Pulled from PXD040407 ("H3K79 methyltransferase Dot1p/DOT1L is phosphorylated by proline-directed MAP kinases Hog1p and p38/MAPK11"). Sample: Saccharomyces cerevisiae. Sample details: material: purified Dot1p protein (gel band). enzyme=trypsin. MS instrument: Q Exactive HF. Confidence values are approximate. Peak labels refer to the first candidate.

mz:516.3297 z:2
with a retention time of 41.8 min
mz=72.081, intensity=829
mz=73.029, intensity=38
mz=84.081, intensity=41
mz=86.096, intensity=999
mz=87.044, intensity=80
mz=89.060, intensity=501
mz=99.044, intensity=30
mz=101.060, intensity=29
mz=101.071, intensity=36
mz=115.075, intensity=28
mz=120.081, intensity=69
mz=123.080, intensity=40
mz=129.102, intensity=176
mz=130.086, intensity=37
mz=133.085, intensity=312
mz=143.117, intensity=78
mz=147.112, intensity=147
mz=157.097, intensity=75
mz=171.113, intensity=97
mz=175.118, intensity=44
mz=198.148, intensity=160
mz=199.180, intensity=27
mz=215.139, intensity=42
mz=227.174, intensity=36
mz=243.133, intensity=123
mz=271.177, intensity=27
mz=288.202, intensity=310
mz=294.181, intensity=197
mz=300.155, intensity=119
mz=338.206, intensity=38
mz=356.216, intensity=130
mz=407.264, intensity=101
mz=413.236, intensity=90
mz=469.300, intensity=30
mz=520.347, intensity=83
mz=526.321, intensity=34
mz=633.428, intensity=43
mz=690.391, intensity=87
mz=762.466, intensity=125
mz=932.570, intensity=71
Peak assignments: imm. L/I (86.096); imm. V (72.081); y2+ (294.181); a2+ (129.102); y1+ (147.112); internal IEI (356.216); y6+ (762.466); internal IE (243.133); internal GIE (300.155); y3+ (407.264); internal GI (171.113); internal GIEI (413.236); y4+ (520.347); internal GI-CO (143.117); b2+ (157.097); y8+ (932.570); imm. F (120.081); y5+ (633.428); internal IE-CO (215.139); imm. K-NH3 (84.081); internal IEI-H2O (338.206); y1-NH3+ (130.086); internal IL (227.174); internal IEIL (469.300); internal IL-CO (199.180)
ID: VGIEILLFK
ID confidence: near certain, 99%
Modified residues: none
Elemental formula: C51H86N10O12
Calculated mass: 1030.6427 Da
Precursor error: +2.1 ppm
Bond coverage: 8 of 8
From protein: Protein SSD1 (SSD1, P24276)
Protein positions: 955-963